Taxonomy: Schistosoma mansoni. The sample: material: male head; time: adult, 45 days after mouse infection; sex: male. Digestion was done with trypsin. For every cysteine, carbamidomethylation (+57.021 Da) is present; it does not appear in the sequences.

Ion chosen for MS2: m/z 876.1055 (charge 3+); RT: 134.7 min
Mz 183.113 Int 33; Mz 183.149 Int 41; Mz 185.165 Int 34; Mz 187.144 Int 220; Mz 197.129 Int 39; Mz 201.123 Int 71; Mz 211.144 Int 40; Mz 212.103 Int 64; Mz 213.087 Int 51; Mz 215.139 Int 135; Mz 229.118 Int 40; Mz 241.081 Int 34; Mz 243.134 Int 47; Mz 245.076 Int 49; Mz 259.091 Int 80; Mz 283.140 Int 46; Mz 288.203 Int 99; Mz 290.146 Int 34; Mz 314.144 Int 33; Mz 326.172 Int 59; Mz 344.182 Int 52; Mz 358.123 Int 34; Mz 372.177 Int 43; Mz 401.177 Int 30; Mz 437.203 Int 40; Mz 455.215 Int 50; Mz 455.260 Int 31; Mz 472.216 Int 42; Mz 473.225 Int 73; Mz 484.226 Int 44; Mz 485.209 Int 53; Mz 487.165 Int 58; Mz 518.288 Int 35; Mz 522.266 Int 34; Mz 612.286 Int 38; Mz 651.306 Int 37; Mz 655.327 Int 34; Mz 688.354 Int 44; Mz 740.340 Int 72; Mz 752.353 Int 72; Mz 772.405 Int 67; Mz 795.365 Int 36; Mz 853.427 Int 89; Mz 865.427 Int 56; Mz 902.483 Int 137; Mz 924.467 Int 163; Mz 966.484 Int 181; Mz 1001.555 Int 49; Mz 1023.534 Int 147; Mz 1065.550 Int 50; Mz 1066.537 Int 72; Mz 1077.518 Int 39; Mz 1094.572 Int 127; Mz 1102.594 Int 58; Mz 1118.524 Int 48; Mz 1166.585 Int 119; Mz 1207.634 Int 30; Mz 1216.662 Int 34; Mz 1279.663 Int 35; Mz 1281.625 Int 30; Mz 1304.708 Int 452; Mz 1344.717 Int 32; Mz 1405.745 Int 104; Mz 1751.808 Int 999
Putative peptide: SANQALSTEDGFTPLAVALQQGHDR
Certainty: strong
Modified residues: none
Formula: C111H176N34O40
Theoretical neutral mass: 2625.2783 Da
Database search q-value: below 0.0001
Order not shown by the fragments: S1-Q4, L6-F12, P14-L15, G22-H23, D24-R25
What each peak is:
Mz 183.113 Int 33 ?; Mz 183.149 Int 41 ?; Mz 185.165 Int 34 ?; Mz 187.144 Int 220 ?; Mz 197.129 Int 39 ?; Mz 201.123 Int 71 ?; Mz 211.144 Int 40 ?; Mz 212.103 Int 64 ?; Mz 213.087 Int 51 ?; Mz 215.139 Int 135 ?; Mz 229.118 Int 40 ?; Mz 241.081 Int 34 ?; Mz 243.134 Int 47 ?; Mz 245.076 Int 49 ?; Mz 259.091 Int 80 ?; Mz 283.140 Int 46 ?; Mz 288.203 Int 99 ?; Mz 290.146 Int 34 y2+; Mz 314.144 Int 33 int(ANQ); Mz 326.172 Int 59 ?; Mz 344.182 Int 52 ?; Mz 358.123 Int 34 ?; Mz 372.177 Int 43 ?; Mz 401.177 Int 30 b4+; Mz 437.203 Int 40 ?; Mz 455.215 Int 50 ?; Mz 455.260 Int 31 ?; Mz 472.216 Int 42 b5+; Mz 473.225 Int 73 ?; Mz 484.226 Int 44 y4+; Mz 485.209 Int 53 ?; Mz 487.165 Int 58 ?; Mz 518.288 Int 35 ?; Mz 522.266 Int 34 ?; Mz 612.286 Int 38 y5+; Mz 651.306 Int 37 ?; Mz 655.327 Int 34 ?; Mz 688.354 Int 44 ?; Mz 740.340 Int 72 y6+; Mz 752.353 Int 72 ?; Mz 772.405 Int 67 ?; Mz 795.365 Int 36 ?; Mz 853.427 Int 89 y7+; Mz 865.427 Int 56 ?; Mz 902.483 Int 137 ?; Mz 924.467 Int 163 y8+; Mz 966.484 Int 181 ?; Mz 1001.555 Int 49 ?; Mz 1023.534 Int 147 y9+; Mz 1065.550 Int 50 ?; Mz 1066.537 Int 72 ?; Mz 1077.518 Int 39 ?; Mz 1094.572 Int 127 y10+; Mz 1102.594 Int 58 ?; Mz 1118.524 Int 48 ?; Mz 1166.585 Int 119 ?; Mz 1207.634 Int 30 ?; Mz 1216.662 Int 34 ?; Mz 1279.663 Int 35 ?; Mz 1281.625 Int 30 ?; Mz 1304.708 Int 452 y12+; Mz 1344.717 Int 32 ?; Mz 1405.745 Int 104 y13+; Mz 1751.808 Int 999 ?